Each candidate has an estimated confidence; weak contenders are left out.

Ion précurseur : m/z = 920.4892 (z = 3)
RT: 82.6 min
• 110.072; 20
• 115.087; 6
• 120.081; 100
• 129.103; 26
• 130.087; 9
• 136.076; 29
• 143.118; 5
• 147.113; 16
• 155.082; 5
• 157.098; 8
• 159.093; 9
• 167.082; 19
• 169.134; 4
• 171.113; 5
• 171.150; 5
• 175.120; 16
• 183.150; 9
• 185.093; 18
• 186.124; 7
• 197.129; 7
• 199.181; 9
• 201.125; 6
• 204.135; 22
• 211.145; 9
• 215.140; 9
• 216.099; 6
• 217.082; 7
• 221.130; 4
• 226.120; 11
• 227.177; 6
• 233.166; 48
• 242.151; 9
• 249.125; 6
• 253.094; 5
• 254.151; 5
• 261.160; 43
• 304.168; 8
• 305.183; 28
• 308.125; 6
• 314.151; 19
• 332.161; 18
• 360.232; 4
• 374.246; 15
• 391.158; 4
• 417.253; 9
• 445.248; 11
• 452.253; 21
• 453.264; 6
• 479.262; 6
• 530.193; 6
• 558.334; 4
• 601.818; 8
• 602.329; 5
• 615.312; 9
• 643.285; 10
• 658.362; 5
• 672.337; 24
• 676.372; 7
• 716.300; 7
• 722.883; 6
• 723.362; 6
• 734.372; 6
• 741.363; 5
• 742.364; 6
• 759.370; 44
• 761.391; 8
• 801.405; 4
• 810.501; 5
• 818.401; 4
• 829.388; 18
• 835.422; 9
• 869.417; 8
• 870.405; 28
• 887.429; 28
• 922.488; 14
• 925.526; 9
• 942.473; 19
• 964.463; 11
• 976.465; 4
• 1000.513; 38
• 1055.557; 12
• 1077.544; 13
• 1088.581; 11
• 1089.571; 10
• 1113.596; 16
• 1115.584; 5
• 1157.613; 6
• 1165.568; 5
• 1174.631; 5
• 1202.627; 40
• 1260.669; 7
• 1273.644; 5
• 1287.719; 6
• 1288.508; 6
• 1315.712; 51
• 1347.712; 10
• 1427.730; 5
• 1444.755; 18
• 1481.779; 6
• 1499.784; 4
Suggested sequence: FILISVHDYNLPSFLLQSGYFTGK, probability 99%
Elemental formula: C133H195N29O35; Precursor mass error: +3.2 ppm; Observed mass: 2758.446 Da; Order not shown by the fragments: F1-I2, I4-D8
Peak annotations: 147.113 (y1), 204.135 (y2), 305.183 (y3), 452.253 (y4), 615.312 (y5), 672.337 (y6), 759.370 (y7), 887.429 (y8), 1000.513 (y9), 1113.596 (y10), 1260.669 (y11), 1347.712 (y12), 1444.755 (y13), 722.883 (y13²⁺), 261.160 (b2), 374.246 (b3), 925.526 (b8), 1088.581 (b9), 1202.627 (b10), 601.818 (b10²⁺), 1315.712 (b11), 658.362 (b11²⁺), 1499.784 (b13), 129.103 (y1-H2O), 130.087 (y1-NH3), 186.124 (y2-H2O), 741.363 (y7-H2O), 869.417 (y8-H2O), 870.405 (y8-NH3), 1427.730 (y13-NH3), 1481.779 (b13-H2O), 233.166 (a2), 1174.631 (a10), 1287.719 (a11), 157.098 (int PS-CO), 167.082 (int PS-H2O), 183.150 (int LP-CO), 185.093 (int PS), 199.181 (int IL-CO), 201.125 (int IS), 211.145 (int LP), 216.099 (int QS), 221.130 (int FT-CO), 227.177 (int IL), 242.151 (int LQ), 249.125 (int FT), 253.094 (int HD), 308.125 (int SGY), 314.151 (int PSF-H2O), 332.161 (int PSF), 445.248 (int LPSF), 558.334 (int PSFLL), 110.072 (H immonium), 120.081 (F immonium), 136.076 (Y immonium)

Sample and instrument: Protease: trypsin. The spectra were recorded with HCD fragmentation.